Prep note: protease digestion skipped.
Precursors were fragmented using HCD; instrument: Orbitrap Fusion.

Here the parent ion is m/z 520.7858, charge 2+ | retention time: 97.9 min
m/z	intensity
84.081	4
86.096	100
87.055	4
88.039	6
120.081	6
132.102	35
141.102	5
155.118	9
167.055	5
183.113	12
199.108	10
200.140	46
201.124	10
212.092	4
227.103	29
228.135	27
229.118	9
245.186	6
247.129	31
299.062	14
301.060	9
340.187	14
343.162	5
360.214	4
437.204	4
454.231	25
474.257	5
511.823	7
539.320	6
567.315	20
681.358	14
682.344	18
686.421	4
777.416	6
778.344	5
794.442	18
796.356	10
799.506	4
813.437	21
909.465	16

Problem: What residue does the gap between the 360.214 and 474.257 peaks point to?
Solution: The peaks are 114.043 apart, matching asparagine (N) with residue mass 114.043.

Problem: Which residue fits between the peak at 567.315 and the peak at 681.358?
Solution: The gap equals 114.043 and corresponds to asparagine (N), which has a residue mass of 114.043.

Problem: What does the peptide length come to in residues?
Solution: Peptide length = 9 residues.

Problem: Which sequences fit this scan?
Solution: NLPEINIDL, near certain, 99%

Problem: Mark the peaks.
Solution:
| m/z | ion |
|---|---|
| 132.102 | y1+ |
| 247.129 | y2+ |
| 360.214 | y3+ |
| 474.257 | y4+ |
| 813.437 | y7+ |
| 228.135 | b2+ |
| 454.231 | b4+ |
| 567.315 | b5+ |
| 681.358 | b6+ |
| 794.442 | b7+ |
| 909.465 | b8+ |
| 229.118 | y2-H2O+ |
| 437.204 | b4-NH3+ |
| 777.416 | b7-NH3+ |
| 87.055 | a1+ |
| 200.140 | a2+ |
| 539.320 | a5+ |
| 199.108 | internal-PE-CO |
| 227.103 | internal-PE |
| 340.187 | internal-LPE |
| 343.162 | internal-NID |
| 682.344 | internal-PEINID |
| 86.096 | immonium L/I |
| 88.039 | immonium D |